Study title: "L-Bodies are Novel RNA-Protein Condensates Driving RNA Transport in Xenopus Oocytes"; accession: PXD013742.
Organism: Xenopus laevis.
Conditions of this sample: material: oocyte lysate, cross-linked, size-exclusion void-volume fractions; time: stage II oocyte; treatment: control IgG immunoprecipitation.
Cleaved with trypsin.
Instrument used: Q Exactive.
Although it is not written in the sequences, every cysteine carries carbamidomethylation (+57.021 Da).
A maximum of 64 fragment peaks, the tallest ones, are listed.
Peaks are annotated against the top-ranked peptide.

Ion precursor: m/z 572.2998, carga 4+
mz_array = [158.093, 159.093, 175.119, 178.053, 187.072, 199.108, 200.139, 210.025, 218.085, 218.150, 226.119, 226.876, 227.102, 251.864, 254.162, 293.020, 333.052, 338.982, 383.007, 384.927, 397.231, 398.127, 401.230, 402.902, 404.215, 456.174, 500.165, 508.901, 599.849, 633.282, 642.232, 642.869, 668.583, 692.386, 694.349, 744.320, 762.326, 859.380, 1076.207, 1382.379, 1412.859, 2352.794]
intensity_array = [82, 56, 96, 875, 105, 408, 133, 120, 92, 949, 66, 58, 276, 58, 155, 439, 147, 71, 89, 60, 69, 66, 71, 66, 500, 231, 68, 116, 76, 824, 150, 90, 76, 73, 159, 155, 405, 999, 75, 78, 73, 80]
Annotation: 859.380 y9 | 218.150 y2 | 633.282 y7 | 404.215 y4 | 199.108 int. TP | 762.326 y8 | 227.102 int. PE | 456.174 int. PEGGD | 744.320 y8-H2O | 254.162 b2 | 200.139 y2-H2O | 187.072 int. EG | 599.849 b10^2 | 401.230 b3 | 397.231 b6-NH3^2 | 226.119 int. PQ
Likeliest peptide: RPFRPRPPPPQTPEGGDGEAK
Probability: 0.90
Competing matches: nothing close
Calculated mass: 2285.1665 Da | Precursor mass error: +1.6 ppm | Matched intensity: 61% | Cleavages seen: 8 of 20 | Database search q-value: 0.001 | Measured neutral mass: 2285.170 Da | Order not fixed by the main ion series: R1-P2, R4-P10, Q11-T12, G15-D17, G18-E19, A20-K21